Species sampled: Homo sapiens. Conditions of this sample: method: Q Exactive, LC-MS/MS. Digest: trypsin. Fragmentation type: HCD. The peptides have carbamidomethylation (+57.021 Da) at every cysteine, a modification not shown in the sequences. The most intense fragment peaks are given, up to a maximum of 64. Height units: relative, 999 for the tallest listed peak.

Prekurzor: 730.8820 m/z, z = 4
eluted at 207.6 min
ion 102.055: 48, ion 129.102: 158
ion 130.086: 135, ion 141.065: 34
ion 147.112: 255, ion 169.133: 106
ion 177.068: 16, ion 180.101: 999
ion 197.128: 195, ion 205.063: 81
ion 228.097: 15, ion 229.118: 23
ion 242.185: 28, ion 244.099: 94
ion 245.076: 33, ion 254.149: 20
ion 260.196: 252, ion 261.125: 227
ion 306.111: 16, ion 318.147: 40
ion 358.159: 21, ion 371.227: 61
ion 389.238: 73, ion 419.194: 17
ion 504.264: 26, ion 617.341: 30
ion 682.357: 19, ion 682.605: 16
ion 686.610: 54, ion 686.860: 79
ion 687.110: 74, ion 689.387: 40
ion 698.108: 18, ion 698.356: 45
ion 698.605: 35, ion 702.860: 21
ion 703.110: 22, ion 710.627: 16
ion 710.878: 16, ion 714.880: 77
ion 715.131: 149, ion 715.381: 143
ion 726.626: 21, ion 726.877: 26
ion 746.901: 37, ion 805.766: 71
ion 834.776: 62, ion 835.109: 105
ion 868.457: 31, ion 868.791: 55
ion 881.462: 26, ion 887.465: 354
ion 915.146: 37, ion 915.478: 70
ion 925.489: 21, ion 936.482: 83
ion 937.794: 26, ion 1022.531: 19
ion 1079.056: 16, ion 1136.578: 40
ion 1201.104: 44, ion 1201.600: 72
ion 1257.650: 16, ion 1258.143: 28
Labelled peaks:
y1+	147.11
y2+	260.20
y3+	389.24
y4+	504.26
y5+	617.34
y12++	689.39
y13++	746.90
y21+++	805.77
y22+++	834.78
y23+++	868.46
y24+++	887.47
y25+++	936.48
b2+	261.13
b3+	318.15
b4+	419.19
y1-H2O+	129.10
y1-NH3+	130.09
y2-H2O+	242.19
y3-H2O+	371.23
b2-CH4SO+	197.13
b3-CH4SO+	254.15
b7-H2O+	698.36
precursor-CH4SO++++	714.88
precursor-NH3++++	726.63
int M(ox)GT	306.11
int LDE	358.16
Imm-E	102.06
precursor-CH4SO++++ iso1	715.13
precursor-CH4SO++++ iso2	715.38
precursor-NH3++++ iso1	726.88
y22+++ iso1	835.11
y23+++ iso1	868.79
Candidate: IM(ox)GTSPLQIDRAEDRSIFSAVLDELK 90%
PTMs: oxidation on M2; Elemental formula: C126H210N34O43S; Theoretical neutral mass: 2919.5012 Da; Error: -0.8 ppm; Share of listed intensity explained: 57%; Source protein: Carbamoyl-phosphate synthase [ammonia], mitochondrial (CPS1, P31327); Neutral mass: 2919.499 Da; Residues the ladder does not order: P6-E13, R15-V21